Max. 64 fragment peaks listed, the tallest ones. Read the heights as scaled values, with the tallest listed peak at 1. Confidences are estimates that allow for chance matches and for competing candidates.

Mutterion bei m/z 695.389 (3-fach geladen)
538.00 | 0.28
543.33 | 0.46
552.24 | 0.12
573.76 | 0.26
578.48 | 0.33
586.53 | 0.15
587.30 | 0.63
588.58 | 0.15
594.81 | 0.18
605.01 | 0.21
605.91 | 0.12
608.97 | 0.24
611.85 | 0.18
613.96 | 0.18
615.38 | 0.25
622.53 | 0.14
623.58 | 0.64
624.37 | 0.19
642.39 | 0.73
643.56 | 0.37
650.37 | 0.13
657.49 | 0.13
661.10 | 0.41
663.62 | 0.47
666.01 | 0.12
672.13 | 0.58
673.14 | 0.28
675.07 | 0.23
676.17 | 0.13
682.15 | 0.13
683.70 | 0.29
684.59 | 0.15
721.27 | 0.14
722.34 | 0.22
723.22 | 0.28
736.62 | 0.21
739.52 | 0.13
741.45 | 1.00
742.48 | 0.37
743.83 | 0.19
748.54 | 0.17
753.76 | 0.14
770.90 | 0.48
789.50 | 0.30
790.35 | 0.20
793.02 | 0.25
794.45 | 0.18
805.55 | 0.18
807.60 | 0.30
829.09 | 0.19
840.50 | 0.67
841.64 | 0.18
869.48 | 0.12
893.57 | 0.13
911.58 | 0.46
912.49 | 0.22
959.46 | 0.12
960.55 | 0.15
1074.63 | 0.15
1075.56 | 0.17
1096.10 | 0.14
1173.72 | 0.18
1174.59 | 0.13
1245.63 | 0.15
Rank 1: GVDRTPYLGDVAVVVNPGKK, 90%
Formula: C93H154N26O28; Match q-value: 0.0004; Species: Rattus norvegicus; Observed mass: 2083.145 Da; Residues whose order the peaks leave open: G1-R4, T5-Y7, L8-G9, N16-K20
Explained peaks: 538.00 b10²⁺, 543.33 y5, 578.48 b11-H2O²⁺, 587.30 b11²⁺, 613.96 b12-H2O²⁺, 642.39 y6, 643.56 y6 13C, 672.13 b13²⁺, 722.34 b14²⁺, 741.45 y7, 742.48 y7 13C, 789.50 b7, 790.35 b7 13C, 829.09 y16²⁺, 840.50 y8, 841.64 y8 13C, 893.57 y9-H2O, 911.58 y9, 912.49 y9 13C, 959.46 b9

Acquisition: The sample analysed here came from Rattus norvegicus. Sample conditions: strain: Brown Norway; material: retina; health: ocular hypertension; treatment: hypertonic saline episcleral vein injection; time: 3 weeks after ocular hypertension. Enzyme used for proteolysis: trypsin. Mass spectrometer: LTQ Orbitrap Velos. Fragments were measured at unit resolution, so match them within 0.5 m/z.